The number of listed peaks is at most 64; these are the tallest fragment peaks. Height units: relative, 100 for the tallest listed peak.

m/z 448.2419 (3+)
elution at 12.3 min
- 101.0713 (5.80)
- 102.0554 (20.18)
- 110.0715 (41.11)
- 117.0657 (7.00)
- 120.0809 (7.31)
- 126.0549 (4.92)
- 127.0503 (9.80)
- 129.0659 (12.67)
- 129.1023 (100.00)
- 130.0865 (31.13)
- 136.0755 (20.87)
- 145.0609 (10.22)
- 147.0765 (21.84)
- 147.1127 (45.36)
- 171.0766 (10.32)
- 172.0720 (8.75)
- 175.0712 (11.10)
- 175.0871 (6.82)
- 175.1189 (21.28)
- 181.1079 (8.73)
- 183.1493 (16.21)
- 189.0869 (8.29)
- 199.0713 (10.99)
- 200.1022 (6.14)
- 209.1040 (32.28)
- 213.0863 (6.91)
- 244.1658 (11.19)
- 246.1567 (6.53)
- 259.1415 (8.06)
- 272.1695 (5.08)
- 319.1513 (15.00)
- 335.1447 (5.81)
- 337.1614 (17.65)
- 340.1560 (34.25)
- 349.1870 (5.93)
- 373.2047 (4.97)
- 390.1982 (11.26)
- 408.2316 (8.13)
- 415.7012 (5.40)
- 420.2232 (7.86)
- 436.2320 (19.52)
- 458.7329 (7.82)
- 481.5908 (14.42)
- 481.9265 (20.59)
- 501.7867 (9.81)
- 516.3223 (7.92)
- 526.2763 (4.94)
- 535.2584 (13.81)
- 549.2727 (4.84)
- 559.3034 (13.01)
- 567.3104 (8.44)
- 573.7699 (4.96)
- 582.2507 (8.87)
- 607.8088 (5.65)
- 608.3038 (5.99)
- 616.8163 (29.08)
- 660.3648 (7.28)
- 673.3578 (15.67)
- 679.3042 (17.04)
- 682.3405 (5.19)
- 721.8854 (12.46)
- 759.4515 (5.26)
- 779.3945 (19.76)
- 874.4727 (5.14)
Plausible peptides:
1) HAQVKPDGTYVK - near certain
Molecular formula: C60H95N17O18
Calculated mass: 1341.7041 Da
Precursor mass error: -0.2 ppm
Matched intensity: 45%
Cleavages seen: 8 of 11
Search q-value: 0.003
Source protein: Peroxisomal acyl-coenzyme A oxidase 1 (ACOX1, Q3SZP5)
Order not fixed by the main ion series: H1-A2, G8-Y10
Peak assignments: imm Q (101.0713), imm H (110.0715), y1-18 (129.1023), y1-17 (130.0865), imm Y (136.0755), y1 (147.1127), a2 (181.1079), b2 (209.1040), b3-18 (319.1513), b3 (337.1614), y7^2 (390.1982), b4 (436.2320), b9-18^2 (458.7329), b10^2 (549.2727), y10-17^2 (559.3034), y5 (567.3104), y6 (682.3405), y7 (779.3945)

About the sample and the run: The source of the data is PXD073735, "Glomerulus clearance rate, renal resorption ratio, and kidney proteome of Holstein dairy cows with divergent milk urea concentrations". Sample species: Bos taurus. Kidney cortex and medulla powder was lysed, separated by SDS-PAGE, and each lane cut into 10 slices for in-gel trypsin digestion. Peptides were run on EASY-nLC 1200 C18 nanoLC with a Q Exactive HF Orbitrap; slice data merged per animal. The sample: strain: German Holstein; material: kidney cortex and medulla; medium: total mixed ration, 15% crude protein. Peptides were generated by digestion with trypsin. Acquired on Q Exactive HF.